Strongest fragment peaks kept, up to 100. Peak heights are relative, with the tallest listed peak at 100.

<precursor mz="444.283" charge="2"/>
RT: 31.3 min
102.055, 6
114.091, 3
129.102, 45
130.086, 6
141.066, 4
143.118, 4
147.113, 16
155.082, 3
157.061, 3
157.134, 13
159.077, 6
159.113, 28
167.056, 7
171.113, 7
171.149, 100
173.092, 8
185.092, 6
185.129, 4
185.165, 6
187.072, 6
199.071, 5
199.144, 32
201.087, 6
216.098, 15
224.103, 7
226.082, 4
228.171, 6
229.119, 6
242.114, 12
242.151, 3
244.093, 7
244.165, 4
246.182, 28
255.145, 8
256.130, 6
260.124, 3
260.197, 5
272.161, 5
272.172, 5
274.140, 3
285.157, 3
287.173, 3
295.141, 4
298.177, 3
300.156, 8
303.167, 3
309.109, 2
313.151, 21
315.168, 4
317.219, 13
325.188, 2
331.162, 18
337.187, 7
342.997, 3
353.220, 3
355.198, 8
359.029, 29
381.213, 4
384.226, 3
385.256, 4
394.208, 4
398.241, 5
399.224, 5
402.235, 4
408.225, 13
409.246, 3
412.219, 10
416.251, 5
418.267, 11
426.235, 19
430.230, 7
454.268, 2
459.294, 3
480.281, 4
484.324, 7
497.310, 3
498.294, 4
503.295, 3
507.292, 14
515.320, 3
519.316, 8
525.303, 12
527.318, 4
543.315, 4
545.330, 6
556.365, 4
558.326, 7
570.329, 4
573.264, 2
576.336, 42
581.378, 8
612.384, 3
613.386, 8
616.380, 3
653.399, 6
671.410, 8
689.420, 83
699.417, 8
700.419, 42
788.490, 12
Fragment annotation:
129.102: y1-H2O
130.086: y1-NH3
147.113: y1
171.149: a2
199.144: b2
228.171: y2-H2O
242.114: GTT-H2O internal
246.182: y2
256.130: TTA-H2O internal
260.124: GTT internal
272.161: LGT internal
274.140: TTA internal
317.219: y3
331.162: GTTA internal
418.267: y4
519.316: y5
558.326: y6-H2O
576.336: y6
671.410: y7-H2O
689.420: y7
788.490: y8
Candidates, best first:
* VVLGTTAVK	99%
Theoretical neutral mass: 886.5488 Da
Intensity explained: 47%
Taxon: Homo sapiens
Precursor neutral mass: 886.551 Da
Order not shown by the fragments: none

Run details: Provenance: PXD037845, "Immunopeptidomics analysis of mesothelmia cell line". Sample: Homo sapiens. The peptides under study were measured in the absence of a protease digestion step. Note that the instrument was Orbitrap Fusion.